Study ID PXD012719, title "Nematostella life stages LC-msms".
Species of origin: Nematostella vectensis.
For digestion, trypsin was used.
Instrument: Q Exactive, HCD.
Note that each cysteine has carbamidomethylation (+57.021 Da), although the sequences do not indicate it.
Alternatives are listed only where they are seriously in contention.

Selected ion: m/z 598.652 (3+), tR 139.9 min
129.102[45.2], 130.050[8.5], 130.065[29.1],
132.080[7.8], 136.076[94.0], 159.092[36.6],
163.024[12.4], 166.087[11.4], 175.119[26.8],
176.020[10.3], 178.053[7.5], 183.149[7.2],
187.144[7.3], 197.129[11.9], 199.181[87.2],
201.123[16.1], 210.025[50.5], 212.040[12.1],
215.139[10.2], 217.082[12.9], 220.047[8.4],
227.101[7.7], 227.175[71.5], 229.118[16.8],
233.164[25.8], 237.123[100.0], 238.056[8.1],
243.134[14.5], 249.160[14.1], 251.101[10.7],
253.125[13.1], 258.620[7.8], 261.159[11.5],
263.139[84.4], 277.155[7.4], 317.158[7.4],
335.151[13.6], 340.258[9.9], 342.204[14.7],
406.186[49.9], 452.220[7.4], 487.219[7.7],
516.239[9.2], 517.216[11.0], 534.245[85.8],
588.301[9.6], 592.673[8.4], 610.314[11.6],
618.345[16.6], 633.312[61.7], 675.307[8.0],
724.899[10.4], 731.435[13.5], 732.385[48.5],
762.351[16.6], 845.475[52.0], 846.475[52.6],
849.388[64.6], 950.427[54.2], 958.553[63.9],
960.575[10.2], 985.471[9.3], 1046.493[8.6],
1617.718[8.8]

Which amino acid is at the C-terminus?
It is arginine (R).

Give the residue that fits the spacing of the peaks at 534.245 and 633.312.
gap=99.067; residue=valine (V); residue mass=99.068

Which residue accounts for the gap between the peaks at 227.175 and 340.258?
Spacing 113.083 -> leucine or isoleucine (L/I), residue mass 113.084.

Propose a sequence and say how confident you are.
* LLLLDYLTSEVQACR	0.99

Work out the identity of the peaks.
| m/z | ion |
|---|---|
| 136.08 | immonium Y |
| 175.12 | y1 |
| 187.14 | int(LT-CO) |
| 197.13 | int(LT-H2O) |
| 199.18 | a2 |
| 201.12 | int(LD-CO) |
| 215.14 | int(LT) |
| 217.08 | int(SE) |
| 227.18 | b2 |
| 229.12 | int(LD) |
| 249.16 | int(YL-CO) |
| 277.16 | int(YL) |
| 317.16 | y5++ |
| 335.15 | y2 |
| 340.26 | b3 |
| 342.20 | int(LLD) |
| 406.19 | y3 |
| 517.22 | y4-NH3 |
| 534.25 | y4 |
| 633.31 | y5 |
| 731.44 | b6 |
| 762.35 | y6 |
| 849.39 | y7 |
| 950.43 | y8 |
| 1046.49 | y9-NH3 |